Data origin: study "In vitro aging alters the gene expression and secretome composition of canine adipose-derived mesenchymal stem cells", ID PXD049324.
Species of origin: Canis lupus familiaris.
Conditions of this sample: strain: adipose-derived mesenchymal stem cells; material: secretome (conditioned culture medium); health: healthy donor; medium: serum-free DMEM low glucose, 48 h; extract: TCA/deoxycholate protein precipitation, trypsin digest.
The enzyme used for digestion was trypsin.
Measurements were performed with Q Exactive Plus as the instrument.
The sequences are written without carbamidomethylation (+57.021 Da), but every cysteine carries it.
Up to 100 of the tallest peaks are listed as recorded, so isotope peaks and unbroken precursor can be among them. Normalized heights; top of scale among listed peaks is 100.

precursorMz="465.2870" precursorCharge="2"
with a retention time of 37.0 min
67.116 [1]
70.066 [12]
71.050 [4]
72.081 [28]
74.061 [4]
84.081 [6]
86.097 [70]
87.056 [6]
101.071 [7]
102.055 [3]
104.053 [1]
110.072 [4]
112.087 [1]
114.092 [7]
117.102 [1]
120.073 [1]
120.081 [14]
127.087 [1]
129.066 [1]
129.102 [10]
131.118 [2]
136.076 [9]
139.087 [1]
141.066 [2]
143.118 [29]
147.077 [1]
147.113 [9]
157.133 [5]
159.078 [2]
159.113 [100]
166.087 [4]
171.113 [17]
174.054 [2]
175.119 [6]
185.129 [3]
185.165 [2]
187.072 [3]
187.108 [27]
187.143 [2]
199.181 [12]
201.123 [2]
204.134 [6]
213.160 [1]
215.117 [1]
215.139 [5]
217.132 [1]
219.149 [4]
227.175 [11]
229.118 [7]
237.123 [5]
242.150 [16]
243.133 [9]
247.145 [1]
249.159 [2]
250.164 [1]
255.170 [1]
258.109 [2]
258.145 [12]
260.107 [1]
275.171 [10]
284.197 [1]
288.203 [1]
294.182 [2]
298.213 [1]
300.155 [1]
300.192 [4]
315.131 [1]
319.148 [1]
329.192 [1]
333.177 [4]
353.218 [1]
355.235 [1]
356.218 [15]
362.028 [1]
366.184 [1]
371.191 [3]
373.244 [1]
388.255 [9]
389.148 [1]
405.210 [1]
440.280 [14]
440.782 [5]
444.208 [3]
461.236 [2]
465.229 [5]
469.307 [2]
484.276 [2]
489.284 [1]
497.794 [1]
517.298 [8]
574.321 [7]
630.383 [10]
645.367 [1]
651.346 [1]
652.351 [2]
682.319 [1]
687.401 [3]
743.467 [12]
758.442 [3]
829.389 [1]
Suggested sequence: SVLLEIQK (0.99)
Elemental formula: C42H76N10O13
Monoisotopic mass: 928.5593 Da
Explained intensity: 62%
Backbone bonds with an ion: 6 of 7
Observed mass: 928.559 Da
Order taken from the database: S1-V2
Interpreted peaks: immonium V = 72.081, immonium K-NH3 = 84.081, immonium L/I = 86.097, immonium Q = 101.071, immonium E = 102.055, y1-H2O = 129.102, y1 = 147.113, a2 = 159.113, int VL-CO = 185.165, b2 = 187.108, int LL-CO = 199.181, int VL = 213.160, int LE-CO = 215.139, int LL = 227.175, int IQ = 242.150, int LE = 243.133, y2-NH3 = 258.145, y2 = 275.171, b3 = 300.192, int LLE = 356.218, int EIQ = 371.191, y3 = 388.255, int LEIQ = 484.276, y4 = 517.298, y5 = 630.383, y6 = 743.467